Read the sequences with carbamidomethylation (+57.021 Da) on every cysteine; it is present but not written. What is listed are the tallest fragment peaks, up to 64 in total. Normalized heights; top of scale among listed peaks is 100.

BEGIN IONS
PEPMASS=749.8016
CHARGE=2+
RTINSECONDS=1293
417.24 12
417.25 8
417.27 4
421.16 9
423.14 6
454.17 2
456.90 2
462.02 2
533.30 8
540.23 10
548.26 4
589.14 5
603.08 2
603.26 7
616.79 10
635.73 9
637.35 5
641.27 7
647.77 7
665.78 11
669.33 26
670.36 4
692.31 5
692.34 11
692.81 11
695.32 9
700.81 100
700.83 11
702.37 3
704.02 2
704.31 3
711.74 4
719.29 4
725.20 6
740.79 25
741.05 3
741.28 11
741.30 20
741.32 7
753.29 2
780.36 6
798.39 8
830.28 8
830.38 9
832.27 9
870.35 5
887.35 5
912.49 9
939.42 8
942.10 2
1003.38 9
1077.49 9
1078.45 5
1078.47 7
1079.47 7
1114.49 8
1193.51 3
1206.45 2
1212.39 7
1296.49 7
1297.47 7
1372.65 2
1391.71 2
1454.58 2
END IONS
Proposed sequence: (pyro)-QGHDS(ph)LEHDELR
Match confidence: 0.99
Mods: cyclisation to pyroglutamate on the N-terminus and phosphorylation on S5
Precursor mass error: +0.1 ppm
Share of listed intensity explained: 43%
Bond coverage: 5 of 11
From protein: Transcription initiation factor TFIID subunit 7 (TAF7, Q15545)
Residues: 209-220
Measured neutral mass: 1497.589 Da
Residues whose order the peaks leave open: Q1-G2, H3-D4, S5-L6, H8-D9, E10-R12
Fragment ions: 417.24 [y3+]; 669.33 [y5+]; 798.39 [y6+]; 1078.45 [y8+]; 665.78 [y10++]; 830.28 [b7+]; 780.36 [y6-H2O+]; 548.26 [y9-H3PO4++]; 616.79 [y10-H3PO4++]; 603.26 [b6-H3PO4+]; 700.81 [precursor-H3PO4++]; 740.79 [precursor-H2O++]; 741.28 [precursor-NH3++]

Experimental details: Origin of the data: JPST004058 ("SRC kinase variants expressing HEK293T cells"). Sample source (organism): Homo sapiens. Digested with trypsin.